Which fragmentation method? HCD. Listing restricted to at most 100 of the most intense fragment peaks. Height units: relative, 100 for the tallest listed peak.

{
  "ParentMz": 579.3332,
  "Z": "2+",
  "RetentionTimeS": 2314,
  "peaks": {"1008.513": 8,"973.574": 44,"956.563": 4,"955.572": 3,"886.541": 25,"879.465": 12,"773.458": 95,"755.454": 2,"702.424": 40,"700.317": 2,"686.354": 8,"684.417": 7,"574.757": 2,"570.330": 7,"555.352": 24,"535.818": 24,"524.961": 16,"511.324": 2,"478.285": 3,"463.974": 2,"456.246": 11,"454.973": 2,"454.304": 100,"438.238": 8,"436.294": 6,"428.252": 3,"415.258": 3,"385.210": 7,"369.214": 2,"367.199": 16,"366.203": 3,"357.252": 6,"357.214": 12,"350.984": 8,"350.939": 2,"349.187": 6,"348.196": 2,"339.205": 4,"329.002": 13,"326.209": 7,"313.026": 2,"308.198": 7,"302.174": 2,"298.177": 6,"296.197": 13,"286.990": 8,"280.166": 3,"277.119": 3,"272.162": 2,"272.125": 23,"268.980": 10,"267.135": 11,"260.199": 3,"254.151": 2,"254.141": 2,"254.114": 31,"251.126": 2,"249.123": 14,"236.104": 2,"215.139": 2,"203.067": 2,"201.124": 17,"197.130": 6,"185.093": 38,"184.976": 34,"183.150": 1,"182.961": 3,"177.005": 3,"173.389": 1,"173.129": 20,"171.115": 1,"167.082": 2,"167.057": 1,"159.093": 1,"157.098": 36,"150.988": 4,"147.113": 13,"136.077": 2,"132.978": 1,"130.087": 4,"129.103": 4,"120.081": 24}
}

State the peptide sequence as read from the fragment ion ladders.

Precursor neutral mass is 1156.652 Da (m/z 579.3332, charge state 2+).

The y series goes from the C-terminus, and its starting value is water plus a proton (19.018):
y1 147.113: +128.095 = K
y2 260.199: +113.086 = L/I
y3 357.252: +97.053 = P
y4 454.304: +97.052 = P
y5 555.352: +101.048 = T
y6 702.424: +147.072 = F
y7 773.458: +71.034 = A
y8 886.541: +113.083 = L/I
y9 973.574: +87.033 = S
Difference between MH+ and the last y ion: 184.09 = a gap, perhaps P + S

Starting from a proton (1.007), the b series reads from the N-terminus:
b2 185.093: +184.086 = a gap, perhaps P + S
b3 272.125: +87.032 = S
b4 385.210: +113.085 = L/I
b5 456.246: +71.036 = A

Result: {184.086}SLAFTPPLK, incomplete where a mass is shown. L = Leu or Ile.

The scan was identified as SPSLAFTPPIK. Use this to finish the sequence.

184.086 = SP (calculated 184.085)
The whole peptide comes to 1156.649 Da, against 1156.652 measured.

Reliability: near certain
Annotated peaks:
y4 454.304
y7 773.458
y9 973.574
y6 702.424
b2 185.093
a2 157.098
b3-H2O 254.114
y8 886.541
Imm-F 120.081
y5 555.352
y10^2+ 535.818
b3 272.125
int. SL-CO 173.129
int. SL 201.124
b4-H2O 367.199
int. FT 249.123
y1 147.113
a4 357.214
b5 456.246
b7-H2O 686.354
b5-H2O 438.238
precursor-H2O^2+ 570.330
b4 385.210
int. PPI 308.198
y6-H2O 684.417
int. PSL 298.177
y3 357.252
y4-H2O 436.294
y1-H2O 129.103
y1-NH3 130.087
y9-H2O 955.572
y9-H2O^2+ 478.285
int. PSL-H2O 280.166
a5 428.252
y2 260.199
int. SLA 272.162
y7-H2O 755.454
int. PSLA 369.214
int. SLA-H2O 254.151
b2-H2O 167.082